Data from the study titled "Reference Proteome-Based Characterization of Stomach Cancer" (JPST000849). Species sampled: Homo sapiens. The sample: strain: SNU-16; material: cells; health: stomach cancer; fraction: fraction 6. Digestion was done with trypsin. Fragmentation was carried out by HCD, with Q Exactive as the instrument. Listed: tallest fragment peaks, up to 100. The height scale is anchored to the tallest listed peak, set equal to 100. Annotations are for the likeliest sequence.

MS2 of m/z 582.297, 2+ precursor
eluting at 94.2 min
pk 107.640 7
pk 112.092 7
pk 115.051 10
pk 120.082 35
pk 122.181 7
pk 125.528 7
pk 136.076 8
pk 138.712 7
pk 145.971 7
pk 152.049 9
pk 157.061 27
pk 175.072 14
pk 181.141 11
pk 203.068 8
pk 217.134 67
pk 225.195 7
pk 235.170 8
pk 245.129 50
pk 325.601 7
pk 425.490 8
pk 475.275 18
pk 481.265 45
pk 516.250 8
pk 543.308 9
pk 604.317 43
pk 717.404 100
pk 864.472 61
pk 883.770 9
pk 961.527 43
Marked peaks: 120.082 is immonium F | 175.072 is a(2) | 181.141 is y(1) | 203.068 is b(2) | 217.134 is PF-CO internal | 245.129 is PF internal | 475.275 is y(3) | 481.265 is y(7)^2 | 604.317 is y(4) | 717.404 is y(5) | 864.472 is y(6) | 961.527 is y(7)
Shortlist:
- SDPFLEFFR[Label:13C(6)] [99%]
Bonds covered: 6 of 8; Order not shown by the fragments: S1-D2